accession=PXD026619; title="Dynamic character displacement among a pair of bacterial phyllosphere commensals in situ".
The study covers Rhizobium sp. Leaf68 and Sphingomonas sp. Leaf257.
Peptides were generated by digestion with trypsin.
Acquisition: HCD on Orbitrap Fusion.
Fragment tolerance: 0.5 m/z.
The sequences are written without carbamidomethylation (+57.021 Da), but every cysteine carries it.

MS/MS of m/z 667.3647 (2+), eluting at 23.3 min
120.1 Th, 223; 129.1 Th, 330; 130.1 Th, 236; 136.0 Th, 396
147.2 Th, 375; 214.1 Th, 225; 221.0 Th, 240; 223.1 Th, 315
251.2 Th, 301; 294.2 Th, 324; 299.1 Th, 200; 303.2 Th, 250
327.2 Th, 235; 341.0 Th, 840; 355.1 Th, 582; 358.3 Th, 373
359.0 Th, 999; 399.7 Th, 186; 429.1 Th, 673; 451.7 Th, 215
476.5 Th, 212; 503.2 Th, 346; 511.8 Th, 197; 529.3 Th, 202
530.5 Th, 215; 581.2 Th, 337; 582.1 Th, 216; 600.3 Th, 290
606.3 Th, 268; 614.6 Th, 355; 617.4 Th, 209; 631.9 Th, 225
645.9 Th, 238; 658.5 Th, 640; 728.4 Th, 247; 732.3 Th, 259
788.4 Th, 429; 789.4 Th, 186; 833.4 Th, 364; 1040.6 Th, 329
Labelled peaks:
- 147.2: y1
- 294.2: y2
- 606.3: y6
- 581.2: y11++
- 631.9: y12++
- 600.3: b6
- 728.4: b7
- 1040.6: b11
- 129.1: y1-H2O
- 327.2: b4-H2O
- 658.5: p-H2O++
- 120.1: Imm-F
First choice: ATTAVRQPGSAFK, 99%
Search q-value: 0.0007 | Neutral mass: 1332.715 Da